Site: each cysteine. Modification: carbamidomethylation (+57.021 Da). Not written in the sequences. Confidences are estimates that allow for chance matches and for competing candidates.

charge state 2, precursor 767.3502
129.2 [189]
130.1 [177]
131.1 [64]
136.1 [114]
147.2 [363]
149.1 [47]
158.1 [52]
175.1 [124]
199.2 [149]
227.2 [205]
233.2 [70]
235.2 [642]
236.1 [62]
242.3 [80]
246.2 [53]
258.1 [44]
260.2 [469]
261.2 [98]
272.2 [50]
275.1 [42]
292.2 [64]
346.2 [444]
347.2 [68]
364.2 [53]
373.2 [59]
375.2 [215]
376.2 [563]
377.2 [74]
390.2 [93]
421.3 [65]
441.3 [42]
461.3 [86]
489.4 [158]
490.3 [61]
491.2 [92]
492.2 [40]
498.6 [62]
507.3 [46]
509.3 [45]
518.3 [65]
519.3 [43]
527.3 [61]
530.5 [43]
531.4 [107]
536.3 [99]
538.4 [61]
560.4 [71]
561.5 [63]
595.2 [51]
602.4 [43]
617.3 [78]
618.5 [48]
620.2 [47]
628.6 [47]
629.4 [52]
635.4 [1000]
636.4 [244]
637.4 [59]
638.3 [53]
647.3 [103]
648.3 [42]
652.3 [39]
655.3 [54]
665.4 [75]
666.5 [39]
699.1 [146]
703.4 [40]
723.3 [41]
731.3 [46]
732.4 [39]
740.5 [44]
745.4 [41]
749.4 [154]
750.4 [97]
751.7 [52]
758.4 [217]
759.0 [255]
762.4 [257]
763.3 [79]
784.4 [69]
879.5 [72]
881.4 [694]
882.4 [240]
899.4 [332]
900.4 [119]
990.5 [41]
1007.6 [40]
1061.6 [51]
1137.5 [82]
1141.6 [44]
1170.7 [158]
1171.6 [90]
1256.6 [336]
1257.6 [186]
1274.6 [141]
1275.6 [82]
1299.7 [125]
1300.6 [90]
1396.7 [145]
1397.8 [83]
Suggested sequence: HPEYQEDPYDLK
ID confidence: very high, 99%
Chemical formula: C69H96N16O24
Monoisotopic mass: 1532.6783 Da
Precursor mass error: +4.9 ppm
Protein match: Cilia-and flagella-associated protein 96 (Tb11.01.4030, Q382W0)
Position in protein: 239-250
Measured neutral mass: 1532.686 Da
Order not shown by the fragments: none
Marked peaks: 147.2 = y1+; 260.2 = y2+; 375.2 = y3+; 538.4 = y4+; 635.4 = y5+; 750.4 = y6+; 376.2 = y6++; 879.5 = y7+; 1007.6 = y8+; 1170.7 = y9+; 1299.7 = y10+; 1396.7 = y11+; 699.1 = y11++; 235.2 = b2+; 364.2 = b3+; 527.3 = b4+; 655.3 = b5+; 784.4 = b6+; 899.4 = b7+; 1274.6 = b10+; 129.2 = y1-H2O+; 242.3 = y2-H2O+; 617.3 = y5-H2O+; 990.5 = y8-NH3+; 346.2 = b3-H2O+; 509.3 = b4-H2O+; 881.4 = b7-H2O+; 1141.6 = b9-H2O+; 1256.6 = b10-H2O+; 758.4 = prec-H2O++; 136.1 = imm(Y); 636.4 = y5+ isotope; 900.4 = b7+ isotope; 1171.6 = y9+ isotope; 1257.6 = b10-H2O+ isotope; 1275.6 = b10+ isotope; 1300.6 = y10+ isotope; 1397.8 = y11+ isotope

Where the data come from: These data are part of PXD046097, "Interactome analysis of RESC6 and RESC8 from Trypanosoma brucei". Taxonomy: Trypanosoma brucei. Biotin labelling (100 µM, 20 min), mitochondrial isolation, streptavidin bead pulldown, SDS-aided on-bead precipitation and trypsin digestion; nano-LC on a 65 cm CSH C18 column, Orbitrap Fusion Lumos, DDA with HCD and ion trap MS2. Conditions of this sample: strain: procyclic form 29-13; material: mitochondrial extract; extract: streptavidin pulldown of biotinylated proteins; genotype: RESC8-TurboID, RESC14 RNAi. Cleavage enzyme: trypsin. The measurements used Orbitrap Fusion Lumos as the mass spectrometer and HCD for fragmentation. The fragment scans are low resolution (about ±0.5 m/z).